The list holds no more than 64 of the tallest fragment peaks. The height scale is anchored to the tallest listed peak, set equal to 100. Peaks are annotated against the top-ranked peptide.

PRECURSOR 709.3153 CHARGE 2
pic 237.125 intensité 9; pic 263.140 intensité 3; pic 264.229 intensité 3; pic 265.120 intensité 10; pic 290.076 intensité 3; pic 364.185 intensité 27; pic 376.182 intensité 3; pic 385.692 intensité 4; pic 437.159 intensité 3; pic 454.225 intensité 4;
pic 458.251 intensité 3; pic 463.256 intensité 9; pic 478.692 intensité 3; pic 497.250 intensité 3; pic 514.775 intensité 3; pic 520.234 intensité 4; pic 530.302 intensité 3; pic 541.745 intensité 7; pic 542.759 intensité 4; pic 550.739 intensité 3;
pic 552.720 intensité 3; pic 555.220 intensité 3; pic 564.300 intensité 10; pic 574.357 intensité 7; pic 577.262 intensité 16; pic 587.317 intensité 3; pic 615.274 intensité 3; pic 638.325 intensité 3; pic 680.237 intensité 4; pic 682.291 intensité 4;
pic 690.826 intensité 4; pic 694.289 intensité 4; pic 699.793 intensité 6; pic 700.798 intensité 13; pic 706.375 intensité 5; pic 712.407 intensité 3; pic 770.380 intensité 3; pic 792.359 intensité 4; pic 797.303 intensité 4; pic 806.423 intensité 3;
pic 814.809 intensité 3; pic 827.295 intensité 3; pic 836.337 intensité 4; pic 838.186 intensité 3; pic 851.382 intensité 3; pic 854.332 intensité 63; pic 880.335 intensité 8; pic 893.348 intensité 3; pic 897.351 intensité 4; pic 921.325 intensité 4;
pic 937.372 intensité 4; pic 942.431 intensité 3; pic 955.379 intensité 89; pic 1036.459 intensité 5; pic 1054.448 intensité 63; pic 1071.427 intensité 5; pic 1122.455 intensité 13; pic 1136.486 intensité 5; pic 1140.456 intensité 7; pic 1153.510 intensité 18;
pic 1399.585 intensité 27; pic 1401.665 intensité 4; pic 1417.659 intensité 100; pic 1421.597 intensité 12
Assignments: 376.182 y3 +NDK; 520.234 y5 +GS; 797.303 y7 +NM[+31.9898]; 854.332 y8 +G; 955.379 y9 +T; 1054.448 y10 +V; 1153.510 y11 +V; 577.262 y11 2+; 265.120 b2 +TY; 364.185 b3 +V; 463.256 b4 +V; 564.300 b5 +T; 937.372 y9-H2O; 1136.486 y11-NH3; 237.125 a2; 700.798 parent-NH3 2+; 263.140 int YV
Peptide call: TYVVTGNM[+31.9898]GSNDK
Confidence in the match: 0.90
Modified residues: dioxidation on M8 | Formula: C57H92N16O24S | Theoretical neutral mass: 1416.6191 Da | Precursor error: -2.2 ppm | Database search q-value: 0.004 | Precursor neutral mass: 1416.616 Da | Residues the ladder does not order: T1-Y2, N7-M8, G9-S10, N11-K13

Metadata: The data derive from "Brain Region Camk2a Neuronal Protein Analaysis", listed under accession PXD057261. Organism: Mus musculus. Experimental condition: extract: BONCAT-labelled protein enrichment (DBCO beads). The proteins underwent trypsin digestion. Instrument = timsTOF Pro.